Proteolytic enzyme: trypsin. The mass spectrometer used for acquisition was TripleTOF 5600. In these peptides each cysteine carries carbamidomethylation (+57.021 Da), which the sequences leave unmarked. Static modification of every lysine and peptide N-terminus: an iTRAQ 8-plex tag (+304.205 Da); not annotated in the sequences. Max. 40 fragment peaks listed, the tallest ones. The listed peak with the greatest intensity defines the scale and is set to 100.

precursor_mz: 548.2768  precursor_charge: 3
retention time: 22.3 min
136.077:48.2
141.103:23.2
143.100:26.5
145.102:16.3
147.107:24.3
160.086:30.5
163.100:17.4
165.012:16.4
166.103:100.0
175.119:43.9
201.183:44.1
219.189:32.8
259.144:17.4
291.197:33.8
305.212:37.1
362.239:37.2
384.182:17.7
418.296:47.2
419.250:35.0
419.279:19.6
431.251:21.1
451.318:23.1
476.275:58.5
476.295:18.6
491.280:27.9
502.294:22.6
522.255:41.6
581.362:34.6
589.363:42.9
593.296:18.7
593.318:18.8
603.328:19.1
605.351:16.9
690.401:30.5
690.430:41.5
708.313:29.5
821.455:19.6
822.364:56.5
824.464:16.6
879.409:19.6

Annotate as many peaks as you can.
175.119 y1 +R | 476.275 y4 +TVT | 589.363 y5 +L | 690.401 y6 +T | 821.455 y7 +M | 362.239 b1 +G | 522.255 b2 +C | 593.296 b3 +A | 708.313 b4 +D | 822.364 b5 +N | 259.144 y2-NH3 | 305.212 intact tag

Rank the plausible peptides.
GCADNMTLTVTR [0.99]

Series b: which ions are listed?
b1, b2, b3, b4 and b5.

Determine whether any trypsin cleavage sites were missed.
None present.

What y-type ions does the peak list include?
y1, y4, y5, y6 and y7.